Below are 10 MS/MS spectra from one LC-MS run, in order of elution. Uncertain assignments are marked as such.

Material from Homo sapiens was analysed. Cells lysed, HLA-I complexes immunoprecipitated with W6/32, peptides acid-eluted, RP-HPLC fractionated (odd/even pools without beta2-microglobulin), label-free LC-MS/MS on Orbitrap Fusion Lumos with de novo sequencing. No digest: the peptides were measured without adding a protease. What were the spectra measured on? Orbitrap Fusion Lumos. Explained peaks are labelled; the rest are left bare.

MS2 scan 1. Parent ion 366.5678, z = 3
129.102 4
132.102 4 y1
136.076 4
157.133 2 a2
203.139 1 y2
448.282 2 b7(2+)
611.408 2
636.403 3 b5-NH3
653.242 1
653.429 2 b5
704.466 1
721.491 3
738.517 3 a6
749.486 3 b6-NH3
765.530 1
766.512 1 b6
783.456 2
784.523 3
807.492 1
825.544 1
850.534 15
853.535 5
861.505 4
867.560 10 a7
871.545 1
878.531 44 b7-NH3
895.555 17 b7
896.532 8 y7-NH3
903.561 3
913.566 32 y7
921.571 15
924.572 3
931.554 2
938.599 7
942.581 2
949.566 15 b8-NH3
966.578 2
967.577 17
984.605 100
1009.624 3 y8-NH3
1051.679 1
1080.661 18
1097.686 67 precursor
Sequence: ALRRRLEAL [0.99]
PTMs: none; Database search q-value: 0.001; Residues whose order the peaks leave open: A1-L2

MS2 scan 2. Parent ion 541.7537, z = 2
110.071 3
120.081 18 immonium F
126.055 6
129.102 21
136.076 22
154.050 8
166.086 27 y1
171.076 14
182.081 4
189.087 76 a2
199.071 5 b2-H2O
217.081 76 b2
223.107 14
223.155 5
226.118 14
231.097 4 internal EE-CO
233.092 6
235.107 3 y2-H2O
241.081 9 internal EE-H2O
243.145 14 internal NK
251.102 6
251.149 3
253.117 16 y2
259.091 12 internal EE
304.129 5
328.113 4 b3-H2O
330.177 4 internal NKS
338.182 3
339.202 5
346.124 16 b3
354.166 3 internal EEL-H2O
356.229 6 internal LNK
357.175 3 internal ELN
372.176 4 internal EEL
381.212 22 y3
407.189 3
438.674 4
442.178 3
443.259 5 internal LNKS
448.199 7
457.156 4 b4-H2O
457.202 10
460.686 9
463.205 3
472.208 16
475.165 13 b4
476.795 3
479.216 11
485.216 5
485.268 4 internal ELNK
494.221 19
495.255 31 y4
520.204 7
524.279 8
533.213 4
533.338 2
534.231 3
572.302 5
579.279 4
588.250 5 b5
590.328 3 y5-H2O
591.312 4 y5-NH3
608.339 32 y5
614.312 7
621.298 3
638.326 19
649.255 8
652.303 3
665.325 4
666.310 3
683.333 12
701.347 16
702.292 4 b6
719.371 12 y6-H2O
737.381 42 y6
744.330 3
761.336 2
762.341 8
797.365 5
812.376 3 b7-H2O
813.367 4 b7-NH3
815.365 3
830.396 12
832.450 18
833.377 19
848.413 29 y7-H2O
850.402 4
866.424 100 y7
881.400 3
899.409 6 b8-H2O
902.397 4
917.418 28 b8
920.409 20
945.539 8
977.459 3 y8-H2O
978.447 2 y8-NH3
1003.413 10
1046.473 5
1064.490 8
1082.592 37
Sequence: SEEELNKSF [0.99]
PTMs: none; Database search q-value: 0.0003; Residues whose order the peaks leave open: S1-E2

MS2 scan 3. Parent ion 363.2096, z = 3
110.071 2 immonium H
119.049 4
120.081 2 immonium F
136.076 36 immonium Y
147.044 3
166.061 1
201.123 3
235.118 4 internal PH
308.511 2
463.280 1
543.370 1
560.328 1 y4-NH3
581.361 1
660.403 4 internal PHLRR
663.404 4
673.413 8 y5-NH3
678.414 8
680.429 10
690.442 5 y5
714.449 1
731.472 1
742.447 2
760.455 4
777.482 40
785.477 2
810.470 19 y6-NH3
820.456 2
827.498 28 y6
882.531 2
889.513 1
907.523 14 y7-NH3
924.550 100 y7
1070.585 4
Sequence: YPHLRRVF [0.90]
PTMs: none; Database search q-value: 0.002; Residues whose order the peaks leave open: L4-F8

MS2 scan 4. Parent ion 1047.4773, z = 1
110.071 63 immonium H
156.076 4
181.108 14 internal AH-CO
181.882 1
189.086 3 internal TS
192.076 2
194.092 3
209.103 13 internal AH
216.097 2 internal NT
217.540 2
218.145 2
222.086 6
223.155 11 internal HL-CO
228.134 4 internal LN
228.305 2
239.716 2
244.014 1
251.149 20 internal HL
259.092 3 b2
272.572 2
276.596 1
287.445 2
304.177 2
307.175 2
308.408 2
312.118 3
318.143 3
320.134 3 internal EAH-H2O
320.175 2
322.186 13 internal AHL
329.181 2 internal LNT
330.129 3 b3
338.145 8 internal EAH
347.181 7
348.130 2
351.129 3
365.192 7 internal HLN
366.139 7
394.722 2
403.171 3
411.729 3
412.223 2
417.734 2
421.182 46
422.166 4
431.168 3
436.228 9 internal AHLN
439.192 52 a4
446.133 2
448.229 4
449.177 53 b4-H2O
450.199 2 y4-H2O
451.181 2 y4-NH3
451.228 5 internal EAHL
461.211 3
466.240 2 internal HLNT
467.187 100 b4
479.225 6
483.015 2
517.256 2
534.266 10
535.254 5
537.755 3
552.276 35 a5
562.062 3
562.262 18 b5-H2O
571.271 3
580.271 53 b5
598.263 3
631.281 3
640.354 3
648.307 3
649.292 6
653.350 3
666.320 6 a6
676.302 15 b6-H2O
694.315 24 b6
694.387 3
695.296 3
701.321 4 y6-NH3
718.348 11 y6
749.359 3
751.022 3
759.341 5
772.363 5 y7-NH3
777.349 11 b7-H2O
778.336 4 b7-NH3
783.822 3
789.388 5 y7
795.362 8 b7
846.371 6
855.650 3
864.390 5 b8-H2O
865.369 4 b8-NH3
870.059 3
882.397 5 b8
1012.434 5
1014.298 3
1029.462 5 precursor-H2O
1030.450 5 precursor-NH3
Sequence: EEAHLNTSF [0.99]
PTMs: none; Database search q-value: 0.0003; Residues whose order the peaks leave open: none

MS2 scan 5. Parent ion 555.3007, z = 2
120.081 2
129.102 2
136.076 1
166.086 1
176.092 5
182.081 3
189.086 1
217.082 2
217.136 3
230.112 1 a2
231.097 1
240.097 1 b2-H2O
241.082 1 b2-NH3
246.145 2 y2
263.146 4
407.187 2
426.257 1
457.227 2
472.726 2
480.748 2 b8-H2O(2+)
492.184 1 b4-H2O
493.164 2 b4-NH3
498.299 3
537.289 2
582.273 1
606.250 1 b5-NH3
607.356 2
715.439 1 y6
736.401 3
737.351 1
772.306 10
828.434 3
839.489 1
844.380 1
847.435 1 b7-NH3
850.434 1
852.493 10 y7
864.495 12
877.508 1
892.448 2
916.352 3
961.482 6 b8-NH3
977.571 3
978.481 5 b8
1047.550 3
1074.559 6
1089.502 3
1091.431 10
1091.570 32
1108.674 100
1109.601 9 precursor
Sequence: QEHDLKLNL [0.90]
PTMs: none; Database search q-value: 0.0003; Residues whose order the peaks leave open: Q1-E2, D4-L7

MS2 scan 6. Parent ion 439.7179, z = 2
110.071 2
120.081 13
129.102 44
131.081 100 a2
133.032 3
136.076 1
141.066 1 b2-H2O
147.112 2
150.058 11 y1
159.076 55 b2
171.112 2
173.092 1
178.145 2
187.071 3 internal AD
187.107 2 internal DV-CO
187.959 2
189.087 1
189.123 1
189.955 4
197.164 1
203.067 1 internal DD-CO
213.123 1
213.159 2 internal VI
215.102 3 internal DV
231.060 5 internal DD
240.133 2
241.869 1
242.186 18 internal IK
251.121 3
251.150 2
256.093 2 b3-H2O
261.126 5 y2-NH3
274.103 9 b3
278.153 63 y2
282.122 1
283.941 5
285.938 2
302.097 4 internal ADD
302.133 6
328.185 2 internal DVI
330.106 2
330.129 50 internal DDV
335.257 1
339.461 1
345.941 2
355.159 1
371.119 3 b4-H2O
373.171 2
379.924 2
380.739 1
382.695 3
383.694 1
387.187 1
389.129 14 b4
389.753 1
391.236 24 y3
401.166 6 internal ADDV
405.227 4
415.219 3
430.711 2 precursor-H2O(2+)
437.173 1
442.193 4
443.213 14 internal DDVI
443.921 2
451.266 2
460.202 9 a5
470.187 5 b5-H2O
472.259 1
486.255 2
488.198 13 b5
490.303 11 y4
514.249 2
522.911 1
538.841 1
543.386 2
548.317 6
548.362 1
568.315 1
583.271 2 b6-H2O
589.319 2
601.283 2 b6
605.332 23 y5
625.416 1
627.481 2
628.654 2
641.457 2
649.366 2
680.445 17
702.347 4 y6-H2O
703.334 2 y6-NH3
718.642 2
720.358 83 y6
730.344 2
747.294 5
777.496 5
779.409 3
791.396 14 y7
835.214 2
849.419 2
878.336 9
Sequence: SADDVIKM [0.99]
PTMs: none; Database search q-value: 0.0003; Residues whose order the peaks leave open: none

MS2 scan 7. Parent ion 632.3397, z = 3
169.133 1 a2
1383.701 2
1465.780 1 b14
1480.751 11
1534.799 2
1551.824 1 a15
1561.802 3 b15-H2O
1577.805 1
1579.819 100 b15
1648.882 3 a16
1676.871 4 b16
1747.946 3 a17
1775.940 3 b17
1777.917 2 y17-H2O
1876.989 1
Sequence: VPGTYKITASARGYNPVT [0.60]

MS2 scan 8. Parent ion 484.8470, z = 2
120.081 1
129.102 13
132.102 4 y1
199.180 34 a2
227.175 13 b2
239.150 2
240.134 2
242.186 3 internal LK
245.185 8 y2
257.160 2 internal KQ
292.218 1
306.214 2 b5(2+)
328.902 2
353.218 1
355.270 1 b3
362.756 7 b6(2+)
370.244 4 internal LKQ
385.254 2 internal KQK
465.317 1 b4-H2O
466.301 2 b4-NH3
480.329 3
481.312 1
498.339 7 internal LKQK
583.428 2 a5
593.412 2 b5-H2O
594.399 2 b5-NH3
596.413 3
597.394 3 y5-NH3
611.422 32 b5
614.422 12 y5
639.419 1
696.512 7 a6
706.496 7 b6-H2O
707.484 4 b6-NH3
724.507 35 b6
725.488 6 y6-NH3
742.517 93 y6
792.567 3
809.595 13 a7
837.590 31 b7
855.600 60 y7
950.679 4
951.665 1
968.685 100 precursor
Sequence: ILKQKLLL [0.70]; alternatively IIKQKLIL [0.30]
I/L variants: identical fragment masses.

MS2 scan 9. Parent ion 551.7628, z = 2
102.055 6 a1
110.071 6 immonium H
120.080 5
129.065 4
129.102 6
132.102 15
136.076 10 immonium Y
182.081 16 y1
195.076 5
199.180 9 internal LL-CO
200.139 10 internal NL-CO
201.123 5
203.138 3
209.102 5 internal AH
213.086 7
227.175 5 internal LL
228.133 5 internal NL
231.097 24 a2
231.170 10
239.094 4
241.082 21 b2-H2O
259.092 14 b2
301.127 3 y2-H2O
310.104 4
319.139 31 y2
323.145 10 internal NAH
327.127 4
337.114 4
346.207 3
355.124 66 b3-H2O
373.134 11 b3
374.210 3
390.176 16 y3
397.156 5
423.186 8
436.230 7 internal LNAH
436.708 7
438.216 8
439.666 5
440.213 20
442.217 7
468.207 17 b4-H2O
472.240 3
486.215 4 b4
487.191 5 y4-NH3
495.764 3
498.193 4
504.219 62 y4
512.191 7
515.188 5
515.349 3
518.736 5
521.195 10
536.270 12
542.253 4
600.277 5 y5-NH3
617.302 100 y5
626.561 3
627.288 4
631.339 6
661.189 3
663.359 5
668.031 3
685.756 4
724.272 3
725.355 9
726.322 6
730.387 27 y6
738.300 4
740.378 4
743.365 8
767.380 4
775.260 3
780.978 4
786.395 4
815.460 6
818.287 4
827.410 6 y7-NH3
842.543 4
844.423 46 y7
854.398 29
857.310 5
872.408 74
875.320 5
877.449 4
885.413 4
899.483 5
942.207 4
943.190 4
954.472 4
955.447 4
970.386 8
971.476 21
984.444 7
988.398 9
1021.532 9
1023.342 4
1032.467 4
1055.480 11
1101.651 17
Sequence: EENLLNAHY [0.99]
PTMs: none; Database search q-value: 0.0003; Residues whose order the peaks leave open: none

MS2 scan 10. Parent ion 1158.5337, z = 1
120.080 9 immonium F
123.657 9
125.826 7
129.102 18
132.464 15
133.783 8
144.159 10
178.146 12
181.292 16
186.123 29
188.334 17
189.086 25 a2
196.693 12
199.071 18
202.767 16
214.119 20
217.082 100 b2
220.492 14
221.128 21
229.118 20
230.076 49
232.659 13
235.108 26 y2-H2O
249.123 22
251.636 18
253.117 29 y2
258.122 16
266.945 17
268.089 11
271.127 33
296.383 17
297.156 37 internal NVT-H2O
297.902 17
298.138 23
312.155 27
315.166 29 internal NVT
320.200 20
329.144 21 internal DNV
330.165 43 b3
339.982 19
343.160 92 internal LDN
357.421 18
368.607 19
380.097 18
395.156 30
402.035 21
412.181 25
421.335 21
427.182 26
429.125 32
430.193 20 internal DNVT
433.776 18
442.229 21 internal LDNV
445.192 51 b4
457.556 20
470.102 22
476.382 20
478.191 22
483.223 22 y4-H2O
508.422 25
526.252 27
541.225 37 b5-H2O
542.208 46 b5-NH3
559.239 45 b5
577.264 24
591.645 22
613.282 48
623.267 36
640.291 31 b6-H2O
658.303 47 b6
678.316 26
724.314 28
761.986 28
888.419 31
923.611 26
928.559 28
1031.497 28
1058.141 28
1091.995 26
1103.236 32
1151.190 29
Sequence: SELDNVTFSF [0.99]
PTMs: none; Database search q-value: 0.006; Residues whose order the peaks leave open: S1-E2, T7-F8, S9-F10